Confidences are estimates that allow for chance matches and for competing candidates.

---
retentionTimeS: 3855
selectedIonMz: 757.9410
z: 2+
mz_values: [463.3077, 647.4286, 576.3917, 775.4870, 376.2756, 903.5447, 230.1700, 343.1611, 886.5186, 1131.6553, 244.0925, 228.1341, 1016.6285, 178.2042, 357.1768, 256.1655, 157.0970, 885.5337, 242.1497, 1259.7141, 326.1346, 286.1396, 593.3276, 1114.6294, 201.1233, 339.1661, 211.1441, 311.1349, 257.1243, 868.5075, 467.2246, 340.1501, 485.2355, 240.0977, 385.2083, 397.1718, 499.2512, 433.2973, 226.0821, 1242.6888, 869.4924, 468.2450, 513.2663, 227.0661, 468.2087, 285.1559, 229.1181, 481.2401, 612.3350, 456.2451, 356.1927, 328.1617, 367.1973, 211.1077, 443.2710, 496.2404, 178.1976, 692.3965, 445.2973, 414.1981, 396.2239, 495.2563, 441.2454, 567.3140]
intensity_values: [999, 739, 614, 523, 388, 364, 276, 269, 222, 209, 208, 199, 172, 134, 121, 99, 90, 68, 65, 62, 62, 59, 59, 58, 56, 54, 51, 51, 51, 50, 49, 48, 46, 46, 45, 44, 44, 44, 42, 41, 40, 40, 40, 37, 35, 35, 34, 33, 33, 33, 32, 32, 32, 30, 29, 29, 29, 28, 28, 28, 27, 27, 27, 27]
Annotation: 376.2756 is y(1), 463.3077 is y(2), 576.3917 is y(3), 647.4286 is y(4), 775.4870 is y(5), 903.5447 is y(6), 1016.6285 is y(7), 1131.6553 is y(8), 1259.7141 is y(9), 157.0970 is b(2), 256.1655 is b(3), 499.2512 is b(5), 612.3350 is b(6), 445.2973 is y(2)-18, 885.5337 is y(6)-18, 886.5186 is y(6)-17, 443.2710 is y(6)-18^2+, 1114.6294 is y(8)-17, 1242.6888 is y(9)-17, 367.1973 is b(4)-17, 481.2401 is b(5)-18, 201.1233 is IS internal, 228.1341 is VQ internal, 229.1181 is DL internal, 242.1497 is LQ internal, 244.0925 is QD internal, 257.1243 is QQ internal, 328.1617 is QQA internal, 343.1611 is VQD internal, 357.1768 is QDL internal, 441.2454 is LQQA internal, 456.2451 is VQDL internal, 485.2355 is QDLQ internal, 230.1700 is whole tag
Ranked matches:
* GVVQDLQQAISK(+229.16) (0.99)
Monoisotopic mass: 1513.8667 Da | Precursor mass error: +0.5 ppm | Explained intensity: 83% | Backbone bonds with an ion: 10 of 11 | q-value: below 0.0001 | Protein's organism: Mus musculus | Precursor neutral mass: 1513.867 Da | Residues whose order the peaks leave open: G1-V2

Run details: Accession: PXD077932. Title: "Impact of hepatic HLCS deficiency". Sampled organism(s): Mus musculus. Sample details: run type: fraction series; material: liver; genotype: Hlcs floxed; time: 24 h fasted; tmt mix: eGFP-injected control and iCre-injected Hlcs liver knockout; fraction: 14. Enzymatic digestion was performed using trypsin. The spectra come from Orbitrap Fusion Lumos, and fragmentation was by HCD.